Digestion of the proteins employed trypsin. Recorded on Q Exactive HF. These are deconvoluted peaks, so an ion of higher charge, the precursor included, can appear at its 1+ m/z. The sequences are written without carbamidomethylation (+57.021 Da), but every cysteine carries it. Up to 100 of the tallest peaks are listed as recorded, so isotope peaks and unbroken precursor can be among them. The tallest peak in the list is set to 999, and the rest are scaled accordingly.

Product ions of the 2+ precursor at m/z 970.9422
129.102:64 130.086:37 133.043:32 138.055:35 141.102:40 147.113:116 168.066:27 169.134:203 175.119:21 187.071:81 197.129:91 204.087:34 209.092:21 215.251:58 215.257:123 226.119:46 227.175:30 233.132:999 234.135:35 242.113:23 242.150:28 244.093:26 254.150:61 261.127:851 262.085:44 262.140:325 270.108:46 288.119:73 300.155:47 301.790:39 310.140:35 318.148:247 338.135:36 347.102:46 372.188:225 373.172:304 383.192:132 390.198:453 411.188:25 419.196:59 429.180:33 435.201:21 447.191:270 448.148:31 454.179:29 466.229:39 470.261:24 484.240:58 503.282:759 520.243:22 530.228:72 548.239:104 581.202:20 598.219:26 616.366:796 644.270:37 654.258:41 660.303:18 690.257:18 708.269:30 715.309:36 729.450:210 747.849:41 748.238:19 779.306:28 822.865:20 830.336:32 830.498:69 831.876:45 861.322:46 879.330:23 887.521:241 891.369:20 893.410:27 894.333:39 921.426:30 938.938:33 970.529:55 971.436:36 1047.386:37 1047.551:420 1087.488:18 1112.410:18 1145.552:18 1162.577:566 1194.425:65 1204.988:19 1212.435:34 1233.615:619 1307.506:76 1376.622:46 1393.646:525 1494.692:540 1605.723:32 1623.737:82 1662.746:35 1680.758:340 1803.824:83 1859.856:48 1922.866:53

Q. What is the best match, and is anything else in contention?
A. M(ox)LGETCADCGTILLQDK 99%

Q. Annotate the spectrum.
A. 147.113 y1 | 262.140 y2 | 390.198 y3 | 503.282 y4 | 616.366 y5 | 729.450 y6 | 830.498 y7 | 887.521 y8 | 1047.551 y9 | 1162.577 y10 | 1233.615 y11 | 1393.646 y12 | 1494.692 y13 | 747.849 y13^2 | 1623.737 y14 | 1680.758 y15 | 261.127 b2 | 318.148 b3 | 447.191 b4 | 548.239 b5 | 708.269 b6 | 779.306 b7 | 894.333 b8 | 1212.435 b11 | 129.102 y1-H2O | 130.086 y1-NH3 | 372.188 y3-H2O | 373.172 y3-NH3 | 1145.552 y10-NH3 | 1376.622 y12-NH3 | 1605.723 y14-H2O | 831.876 y15-H2O^2 | 197.129 b2-CH4SO | 254.150 b3-CH4SO | 383.192 b4-CH4SO | 429.180 b4-H2O | 484.240 b5-CH4SO | 530.228 b5-H2O | 644.270 b6-CH4SO | 690.257 b6-H2O | 715.309 b7-CH4SO | 830.336 b8-CH4SO | 1047.386 b10-CH4SO | 1194.425 b11-H2O | 1307.506 b12-H2O | 233.132 a2 | 419.196 a4 | 520.243 a5 | 938.938 parent-CH4SO^2 | 187.071 GE internal | 227.175 IL internal | 242.150 LQ internal | 244.093 QD internal | 262.085 TC internal | 270.108 GET-H2O internal | 288.119 GET internal | 300.155 LGE internal | 347.102 CAD internal | 448.148 GETC internal | 470.261 LLQD internal | 133.043 Imm-C(cam) | 234.135 a2 M+1

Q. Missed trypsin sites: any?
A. Missed sites: 0.